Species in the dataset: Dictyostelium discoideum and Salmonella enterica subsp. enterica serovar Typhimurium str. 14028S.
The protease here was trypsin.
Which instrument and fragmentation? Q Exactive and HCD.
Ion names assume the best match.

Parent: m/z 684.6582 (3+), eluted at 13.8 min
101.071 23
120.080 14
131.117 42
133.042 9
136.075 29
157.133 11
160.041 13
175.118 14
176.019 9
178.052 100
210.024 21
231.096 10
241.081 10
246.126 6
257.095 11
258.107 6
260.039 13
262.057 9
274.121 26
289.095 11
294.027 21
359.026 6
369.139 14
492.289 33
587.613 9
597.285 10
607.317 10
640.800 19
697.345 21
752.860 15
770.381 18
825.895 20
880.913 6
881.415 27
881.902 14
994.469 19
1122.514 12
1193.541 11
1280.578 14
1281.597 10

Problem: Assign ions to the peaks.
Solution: y1 +R at 175.12; y4 +FGL at 492.29; y5 +D at 607.32; y6 +Y at 770.38; y8 +SH at 994.47; y9 +Q at 1122.51; y10^2 +A at 597.29; y11^2 +S at 640.80; y12^2 +L at 697.35; y14^2 +EQ at 825.90; b2 +LC(+57.02) at 274.12; y13-NH3^2 at 752.86; y15-H2O^2 at 880.91; y15-NH3^2 at 881.42; a2 at 246.13; internal QE at 258.11; internal C(+57.02)Q at 289.10; imm. Q at 101.07; imm. F at 120.08; imm. C(cam) at 133.04; imm. Y at 136.08

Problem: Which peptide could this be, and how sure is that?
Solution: LC(+57.02)QEQLSAQSHYDFGLR (confident)